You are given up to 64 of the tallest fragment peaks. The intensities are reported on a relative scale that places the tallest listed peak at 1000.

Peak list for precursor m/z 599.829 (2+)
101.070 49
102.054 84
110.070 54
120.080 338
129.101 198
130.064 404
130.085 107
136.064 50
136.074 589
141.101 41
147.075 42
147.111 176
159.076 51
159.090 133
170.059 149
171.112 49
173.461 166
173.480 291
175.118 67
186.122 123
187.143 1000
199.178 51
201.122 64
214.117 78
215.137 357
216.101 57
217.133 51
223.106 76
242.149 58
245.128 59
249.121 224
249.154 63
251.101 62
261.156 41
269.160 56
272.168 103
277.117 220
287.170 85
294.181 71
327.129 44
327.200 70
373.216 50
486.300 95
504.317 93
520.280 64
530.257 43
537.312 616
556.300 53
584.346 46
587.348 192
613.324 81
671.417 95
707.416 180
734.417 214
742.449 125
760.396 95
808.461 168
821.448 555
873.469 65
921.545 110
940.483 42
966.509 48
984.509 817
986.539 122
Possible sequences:
1. TLYSFTLTPR - secure
PTMs: none; Explained intensity: 48%; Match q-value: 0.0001; Observed mass: 1197.643 Da; Stretches of unproven order: T1-L2
Peak identities:
- y1, 175.12
- y2, 272.17
- y3, 373.22
- y4, 486.30
- y5, 587.35
- y5²⁺, 294.18
- y6, 734.42
- y7, 821.45
- y8, 984.51
- b2, 215.14
- y8-H2O, 966.51
- a2, 187.14
- YS-CO internal, 223.11
- FT internal, 249.12
- YS internal, 251.10
- immonium F, 120.08
- immonium Y, 136.07

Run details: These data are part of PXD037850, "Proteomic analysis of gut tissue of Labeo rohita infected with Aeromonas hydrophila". Organism: Labeo rohita. Conditions of this sample: material: intestine tissue; treatment: vehicle (PBS injection); time: 48 hours post infection. Proteins were proteolysed with trypsin. The spectra come from Orbitrap Fusion, and fragmentation was by HCD.